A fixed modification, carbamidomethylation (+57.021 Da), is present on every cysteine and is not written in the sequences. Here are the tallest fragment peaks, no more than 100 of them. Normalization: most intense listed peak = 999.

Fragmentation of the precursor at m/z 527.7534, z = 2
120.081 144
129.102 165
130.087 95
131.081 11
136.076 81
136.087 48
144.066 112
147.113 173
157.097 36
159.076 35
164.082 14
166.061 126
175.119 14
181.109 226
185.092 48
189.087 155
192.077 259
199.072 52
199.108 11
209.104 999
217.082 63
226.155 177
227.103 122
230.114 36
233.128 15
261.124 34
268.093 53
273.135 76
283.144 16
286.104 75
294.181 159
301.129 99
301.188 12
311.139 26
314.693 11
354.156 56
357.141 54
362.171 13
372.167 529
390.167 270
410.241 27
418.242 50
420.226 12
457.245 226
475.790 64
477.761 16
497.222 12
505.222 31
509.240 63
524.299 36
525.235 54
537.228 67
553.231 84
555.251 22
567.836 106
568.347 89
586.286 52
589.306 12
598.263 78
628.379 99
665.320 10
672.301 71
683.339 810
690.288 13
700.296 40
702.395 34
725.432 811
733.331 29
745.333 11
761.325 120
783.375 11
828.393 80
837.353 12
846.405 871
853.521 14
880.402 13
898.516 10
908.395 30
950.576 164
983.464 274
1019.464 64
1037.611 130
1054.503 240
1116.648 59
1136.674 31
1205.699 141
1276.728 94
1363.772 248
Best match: AHYPEYFK
Est. probability: 0.99
Mods: none
Calculated monoisotopic mass: 1053.4920 Da
Precursor error: +0.3 ppm
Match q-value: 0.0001
Protein: NADH dehydrogenase [ubiquinone] 1 beta subcomplex subunit 9 (LOC113494176, A0A7E5VIU1)
Organism: Trichoplusia ni
Precursor neutral mass: 1053.492 Da
Residues the ladder does not order: none
Peaks accounted for: {"y(1)": 147.11, "y(2)": 294.18, "y(3)": 457.25, "y(4)": 586.29, "y(5)": 683.34, "y(6)": 846.41, "y(7)": 983.46, "b(2)": 209.10, "b(3)": 372.17, "b(5)": 598.26, "b(6)": 761.33, "b(7)": 908.40, "y(1)-H2O": 129.10, "y(1)-NH3": 130.09, "y(6)-H2O": 828.39, "b(3)-H2O": 354.16, "a(2)": 181.11, "a(6)": 733.33, "a(7)": 880.40, "precursor": 1054.50, "PE-CO internal": 199.11, "PE internal": 227.10, "YP-CO internal": 233.13, "YP internal": 261.12, "HY-CO internal": 273.14, "YF-CO internal": 283.14, "HY internal": 301.13, "YF internal": 311.14, "YPE internal": 390.17, "YPEY internal": 553.23, "imm F": 120.08, "imm Y": 136.08}

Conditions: Species in the dataset: Spodoptera frugiperda and Trichoplusia ni. Recorded for this sample: strain: High Five; material: cells; extract: tryptic peptides, high pH reversed-phase prefractionated; method: MaxQuant Andromeda peak list, HCD FTMS. Proteolysis was carried out with trypsin. Where isotope peaks gave a fragment's charge, it was converted to its singly charged m/z.